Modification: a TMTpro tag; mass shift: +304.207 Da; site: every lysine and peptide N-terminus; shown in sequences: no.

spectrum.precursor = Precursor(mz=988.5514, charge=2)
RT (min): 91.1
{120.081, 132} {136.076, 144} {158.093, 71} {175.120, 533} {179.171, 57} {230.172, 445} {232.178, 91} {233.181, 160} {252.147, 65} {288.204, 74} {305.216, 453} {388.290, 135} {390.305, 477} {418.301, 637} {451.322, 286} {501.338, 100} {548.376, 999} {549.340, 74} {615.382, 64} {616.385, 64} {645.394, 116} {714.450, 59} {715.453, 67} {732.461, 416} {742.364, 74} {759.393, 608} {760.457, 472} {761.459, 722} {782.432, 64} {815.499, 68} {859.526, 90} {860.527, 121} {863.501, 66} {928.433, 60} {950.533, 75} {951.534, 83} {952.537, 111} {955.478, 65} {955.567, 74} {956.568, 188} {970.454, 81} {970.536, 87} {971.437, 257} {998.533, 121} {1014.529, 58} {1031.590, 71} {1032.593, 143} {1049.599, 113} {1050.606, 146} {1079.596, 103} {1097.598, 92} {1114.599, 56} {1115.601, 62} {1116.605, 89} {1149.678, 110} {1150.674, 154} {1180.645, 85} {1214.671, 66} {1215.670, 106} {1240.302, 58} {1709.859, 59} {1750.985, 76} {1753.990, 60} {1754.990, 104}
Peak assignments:
| m/z | ion |
|---|---|
| 548.376 | y2 |
| 418.301 | b1 |
| 390.305 | a1 |
| 305.216 | whole tag |
| 732.461 | y4 |
| 451.322 | y1 |
| 120.081 | F immonium |
| 998.533 | b6 |
| 1079.596 | b7-H2O |
| 1097.598 | b7 |
| 970.536 | a6 |
| 1180.645 | b8-CH4SO |
| 549.340 | b2 |
| 815.499 | y5-CH4SO |
| 714.450 | y4-H2O |
Best hit: IMNTFSVM(+15.99)PSPK, probability 95%; or IM(+15.99)NTFSVMPSPK, probability 5%
Too few site-determining ions to place the modification firmly.
Monoisotopic mass: 1975.0768 Da; Explained intensity: 37%; Observed mass: 1975.088 Da; Order not fixed by the main ion series: N3-S6, P9-S10

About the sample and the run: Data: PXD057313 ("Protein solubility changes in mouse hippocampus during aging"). Sample organism: Mus musculus. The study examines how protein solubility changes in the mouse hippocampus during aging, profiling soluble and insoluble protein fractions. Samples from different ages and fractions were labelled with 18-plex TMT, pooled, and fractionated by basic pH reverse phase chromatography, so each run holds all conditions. Experimental condition: run type: fraction series; material: hippocampus; fraction: 27. The digestion used trypsin. Spectra were recorded on Orbitrap Exploris 480 using HCD fragmentation.